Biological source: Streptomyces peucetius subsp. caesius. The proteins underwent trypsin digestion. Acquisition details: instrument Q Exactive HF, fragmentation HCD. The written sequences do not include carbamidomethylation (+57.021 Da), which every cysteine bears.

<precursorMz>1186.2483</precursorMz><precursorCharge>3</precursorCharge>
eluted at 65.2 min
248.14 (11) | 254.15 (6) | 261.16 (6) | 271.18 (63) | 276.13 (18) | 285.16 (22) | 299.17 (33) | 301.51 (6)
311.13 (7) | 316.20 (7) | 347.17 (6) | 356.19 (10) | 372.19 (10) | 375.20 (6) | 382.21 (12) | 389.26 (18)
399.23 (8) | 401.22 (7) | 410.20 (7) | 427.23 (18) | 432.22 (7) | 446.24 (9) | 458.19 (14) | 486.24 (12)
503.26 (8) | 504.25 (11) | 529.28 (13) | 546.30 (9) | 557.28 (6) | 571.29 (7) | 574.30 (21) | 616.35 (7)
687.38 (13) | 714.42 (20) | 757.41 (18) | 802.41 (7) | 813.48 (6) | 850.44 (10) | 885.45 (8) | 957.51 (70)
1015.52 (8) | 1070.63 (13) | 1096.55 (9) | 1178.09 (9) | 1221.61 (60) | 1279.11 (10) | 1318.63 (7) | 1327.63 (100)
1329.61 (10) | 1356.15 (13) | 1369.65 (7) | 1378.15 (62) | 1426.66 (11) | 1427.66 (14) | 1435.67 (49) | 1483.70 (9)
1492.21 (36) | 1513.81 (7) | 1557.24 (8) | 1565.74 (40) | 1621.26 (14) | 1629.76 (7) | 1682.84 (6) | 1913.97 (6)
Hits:
1) AAGVQFLDTPDSYYDTLGEWAGETRVPVETLR (0.99)
Modifications: none
Chemical formula: C159H238N40O53
Theoretical neutral mass: 3555.7158 Da
Measured neutral mass: 3555.723 Da
Order taken from the database: A1-V4, Y14-D15, T16-L17, G18-E19, W20-E23, T24-R25, P27-R32
Annotated peaks: int. QF-28 248.14, int. FL 261.16, y2-17 271.18, int. QF 276.13, int. GVQ 285.16, b4 299.17, int. AGVQ 356.19, int. VQF 375.20, a5 399.23, b5-17 410.20, b5 427.23, int. GVQF 432.22, int. LGEW 486.24, int. QFLD 504.25, a6 546.30, b6-17 557.28, b6 574.30, b7 687.38, y6 714.42, y13^2+ 757.41, b8 802.41, y7 813.48, y15^2+ 850.44, b9-18 885.45, y17^2+ 957.51, y9 1070.63, y19^2+ 1096.55, y20^2+ 1178.09, y21^2+ 1221.61, y22^2+ 1279.11, y23-18^2+ 1318.63, y23^2+ 1327.63, y24-17^2+ 1369.65, y24^2+ 1378.15, y25-18^2+ 1426.66, y25^2+ 1435.67, y26-17^2+ 1483.70, y26^2+ 1492.21, y13 1513.81, y27-17^2+ 1557.24, y27^2+ 1565.74, y28-17^2+ 1621.26, y28^2+ 1629.76, y15-17 1682.84